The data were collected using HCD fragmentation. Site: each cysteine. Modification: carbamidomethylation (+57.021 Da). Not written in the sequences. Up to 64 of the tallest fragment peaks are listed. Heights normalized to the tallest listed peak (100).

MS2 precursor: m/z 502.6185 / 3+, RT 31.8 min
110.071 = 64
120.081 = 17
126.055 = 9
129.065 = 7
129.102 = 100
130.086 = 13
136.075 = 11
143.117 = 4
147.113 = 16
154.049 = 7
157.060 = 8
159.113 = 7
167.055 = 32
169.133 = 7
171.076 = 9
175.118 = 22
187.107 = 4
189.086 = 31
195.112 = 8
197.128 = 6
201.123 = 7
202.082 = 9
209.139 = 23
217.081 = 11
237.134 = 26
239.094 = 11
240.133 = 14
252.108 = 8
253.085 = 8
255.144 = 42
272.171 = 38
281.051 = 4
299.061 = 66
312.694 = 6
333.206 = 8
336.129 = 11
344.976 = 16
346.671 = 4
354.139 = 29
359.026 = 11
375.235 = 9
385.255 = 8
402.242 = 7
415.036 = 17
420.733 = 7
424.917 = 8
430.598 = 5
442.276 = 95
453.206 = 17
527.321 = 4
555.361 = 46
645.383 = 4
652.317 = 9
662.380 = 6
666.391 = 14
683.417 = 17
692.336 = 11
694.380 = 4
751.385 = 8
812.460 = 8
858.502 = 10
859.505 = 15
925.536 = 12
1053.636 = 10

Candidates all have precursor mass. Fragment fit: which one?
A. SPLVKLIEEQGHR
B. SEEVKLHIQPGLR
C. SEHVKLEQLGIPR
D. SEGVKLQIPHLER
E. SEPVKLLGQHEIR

C, that is, SEHVKLEQLGIPR.

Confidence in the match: 99%
Peak identities: H immonium 110.071, y1 175.118, a2 189.086, int. HV-CO 209.139, b2 217.081, int. HV 237.134, y2-NH3 255.144, y2 272.171, b3-H2O 336.129, b3 354.139, y3 385.255, y4 442.276, b4 453.206, y9^2+ 527.321, y5 555.361, y11^2+ 645.383, y6-NH3 666.391, y6 683.417, b6 694.380, y7 812.460, y8 925.536, y9 1053.636